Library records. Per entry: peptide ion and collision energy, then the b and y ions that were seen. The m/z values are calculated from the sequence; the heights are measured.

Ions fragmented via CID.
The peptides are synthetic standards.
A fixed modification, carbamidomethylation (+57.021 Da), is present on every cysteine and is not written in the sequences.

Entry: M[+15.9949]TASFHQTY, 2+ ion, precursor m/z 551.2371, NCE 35
182.081 17 y(1)
249.090 100 b(2)
283.129 16 y(2)
320.127 15 b(3)
346.147 1 b(6)^2+
348.161 1 y(5)^2+
391.677 1 y(6)^2+
407.159 8 b(4)
410.176 6 b(7)^2+
411.187 8 y(3)
427.196 2 y(7)^2+
460.700 74 b(8)^2+
477.719 1 y(8)^2+
548.246 1 y(4)
554.228 1 b(5)
691.287 10 b(6)
695.315 17 y(5)
782.347 53 y(6)
819.345 15 b(7)
853.384 40 y(7)
920.393 24 b(8)
954.432 3 y(8)

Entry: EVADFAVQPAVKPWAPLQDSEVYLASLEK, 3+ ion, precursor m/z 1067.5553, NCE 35
389.239 2 y(3)
412.232 1 y(7)^2+
415.182 1 b(4)
476.271 4 y(4)
526.287 2 y(9)^2+
547.309 4 y(5)
562.251 4 b(5)
627.317 1 y(11)^2+
628.338 1 b(12)^2+
633.288 6 b(6)
660.393 4 y(6)
691.346 1 y(12)^2+
732.356 12 b(7)
796.414 38 y(14)^2+
805.422 7 b(15)^2+
823.456 11 y(7)
831.933 6 y(15)^2+
853.949 3 b(16)^2+
860.415 16 b(8)
910.491 4 b(17)^2+
922.524 7 y(8)
957.468 7 b(9)
973.499 18 y(17)^2+
974.520 6 b(18)^2+
1028.505 5 b(10)
1032.033 12 b(19)^2+
1037.546 28 y(18)^2+
1051.567 9 y(9)
1075.549 1 b(20)^2+
1087.081 2 y(19)^2+
1122.599 3 y(20)^2+
1127.573 10 b(11)
1138.599 6 y(10)
1171.126 100 y(21)^2+
1189.605 6 b(22)^2+
1235.155 23 y(22)^2+
1253.626 8 y(11)
1255.668 5 b(12)
1284.689 22 y(23)^2+
1320.208 25 y(24)^2+
1327.679 3 b(24)^2+
1352.721 1 b(13)
1363.197 5 b(25)^2+
1381.685 6 y(12)
1393.742 9 y(25)^2+
1406.713 3 b(26)^2+
1451.255 2 y(26)^2+
1486.774 6 y(27)^2+
1494.769 1 y(13)
1527.777 1 b(28)^2+
1536.308 1 y(28)^2+
1538.800 2 b(14)
1591.821 17 y(14)
1609.837 11 b(15)
1662.859 2 y(15)
1819.974 1 b(17)
1848.938 1 y(16)
1945.991 2 y(17)
1948.033 1 b(18)

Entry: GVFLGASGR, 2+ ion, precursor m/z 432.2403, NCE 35
157.097 5 b(2)
175.119 2 y(1)
224.119 1 y(5)^2+
232.140 10 y(2)
280.661 1 y(6)^2+
304.166 27 b(3)
319.172 19 y(3)
354.195 55 y(7)^2+
390.210 21 y(4)
403.730 50 y(8)^2+
417.250 77 b(4)
447.231 100 y(5)
474.271 18 b(5)
545.308 18 b(6)
560.315 24 y(6)
632.340 11 b(7)
689.362 2 b(8)
707.383 26 y(7)
806.452 1 y(8)

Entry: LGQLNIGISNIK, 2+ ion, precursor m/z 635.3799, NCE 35
260.197 6 y(2)
299.171 35 b(3)
316.192 2 y(6)^2+
374.240 23 y(3)
412.255 18 b(4)
461.272 100 y(4)
486.298 9 y(9)^2+
526.298 23 b(5)
550.327 35 y(10)^2+
574.356 29 y(5)
578.838 35 y(11)^2+
631.377 8 y(6)
639.382 1 b(6)
696.404 9 b(7)
744.461 64 y(7)
809.488 31 b(8)
858.504 85 y(8)
896.520 17 b(9)
971.588 54 y(9)
1010.563 9 b(10)
1099.647 4 y(10)
1123.647 17 b(11)
1156.668 3 y(11)